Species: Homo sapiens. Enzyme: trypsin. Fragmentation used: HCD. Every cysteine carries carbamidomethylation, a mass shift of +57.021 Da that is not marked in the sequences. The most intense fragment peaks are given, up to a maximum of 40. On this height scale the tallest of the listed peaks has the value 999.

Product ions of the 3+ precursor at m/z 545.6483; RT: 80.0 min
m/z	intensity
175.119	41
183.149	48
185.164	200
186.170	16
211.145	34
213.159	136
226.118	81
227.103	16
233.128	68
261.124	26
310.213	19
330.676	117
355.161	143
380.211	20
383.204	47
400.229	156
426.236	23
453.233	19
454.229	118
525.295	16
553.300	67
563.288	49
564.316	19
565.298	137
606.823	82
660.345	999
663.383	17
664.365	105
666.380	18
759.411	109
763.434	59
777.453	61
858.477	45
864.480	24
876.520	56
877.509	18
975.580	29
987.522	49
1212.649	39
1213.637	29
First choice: VLPIPQQ(deam)VVPYPQR, 95%
Modifications: deamidation on Q7
Chemical formula: C77H123N19O20
Theoretical neutral mass: 1633.9192 Da
Error: +2.4 ppm
Protein's organism: Homo sapiens
Measured neutral mass: 1633.923 Da
Order not shown by the fragments: V1-L2, P5-Q6, P12-Q13
Peak assignments: y1 (175.12); int LP-CO (183.15); a2 (185.16); int LP (211.15); b2 (213.16); int PQ (226.12); int PY-CO (233.13); int PY (261.12); b3 (310.21); y5++ (330.68); int PQQ(deam) (355.16); y6++ (380.21); y3-NH3 (383.20); y3 (400.23); int PQQ(deam)V (454.23); int PQQ(deam)VV (553.30); y4 (563.29); int PIPQQ(deam) (565.30); y10++ (606.82); y5 (660.35); int PIPQQ(deam)V (664.37); y6 (759.41); b7 (777.45); y7 (858.48); b8 (876.52); b9 (975.58); y8 (987.52); y10 (1212.65)